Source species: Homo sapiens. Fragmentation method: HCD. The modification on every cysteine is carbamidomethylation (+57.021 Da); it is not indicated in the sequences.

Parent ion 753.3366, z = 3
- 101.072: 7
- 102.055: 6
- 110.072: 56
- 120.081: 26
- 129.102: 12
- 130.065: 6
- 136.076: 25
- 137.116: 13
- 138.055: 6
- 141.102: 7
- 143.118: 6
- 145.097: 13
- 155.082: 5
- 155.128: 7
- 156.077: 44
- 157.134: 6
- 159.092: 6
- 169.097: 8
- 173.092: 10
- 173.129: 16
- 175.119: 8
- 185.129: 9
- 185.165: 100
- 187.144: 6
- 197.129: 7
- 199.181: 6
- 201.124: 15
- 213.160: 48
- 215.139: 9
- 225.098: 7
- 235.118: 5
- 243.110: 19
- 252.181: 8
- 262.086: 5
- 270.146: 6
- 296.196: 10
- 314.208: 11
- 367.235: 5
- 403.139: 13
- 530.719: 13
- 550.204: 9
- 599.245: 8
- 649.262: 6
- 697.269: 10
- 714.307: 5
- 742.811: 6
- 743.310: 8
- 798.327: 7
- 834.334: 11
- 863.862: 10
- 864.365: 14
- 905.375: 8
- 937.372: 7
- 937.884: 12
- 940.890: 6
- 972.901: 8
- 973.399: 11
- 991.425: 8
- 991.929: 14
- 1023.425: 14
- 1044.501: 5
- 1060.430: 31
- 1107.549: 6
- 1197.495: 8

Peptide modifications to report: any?
Yes, report oxidation on M5.

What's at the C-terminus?
It is histidine (H).

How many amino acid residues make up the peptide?
Number of residues: 18.

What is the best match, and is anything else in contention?
  VLTAM(ox)NQTWHPEHFFCSH - near certain

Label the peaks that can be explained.
imm(Q) 101.072, imm(E) 102.055, imm(H) 110.072, imm(F) 120.081, int. TA-CO 145.097, int. TA-H2O 155.082, y(1) 156.077, imm(W) 159.092, int. TA 173.092, a(2) 185.165, int. LT-CO 187.144, int. LT-H2O 197.129, b(2) 213.160, int. LT 215.139, y(2)-H2O 225.098, int. HP 235.118, y(2) 243.110, int. M(ox)N 262.086, b(3)-H2O 296.196, b(3) 314.208, b(4)-H2O 367.235, y(3) 403.139, y(8)(2+) 530.719, y(4) 550.204, y(9)(2+) 599.245, y(5) 697.269, y(11)(2+) 742.811, y(11)(2+)+i 743.310, y(12)-NH3(2+) 798.327, y(6) 834.334, y(13)(2+) 863.862, y(13)(2+)+i 864.365, y(14)-CH4SO(2+) 905.375, y(14)(2+) 937.372, y(15)(2+) 972.901, y(15)(2+)+i 973.399, y(16)-CH4SO(2+) 991.425, y(16)-CH4SO(2+)+i 991.929, y(16)(2+) 1023.425, y(8) 1060.430, y(9) 1197.495

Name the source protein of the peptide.
Leupaxin (LPXN, O60711), residues 222 to 239.

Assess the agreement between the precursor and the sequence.
The computed m/z is 753.3351; the error is therefore +2.1 ppm.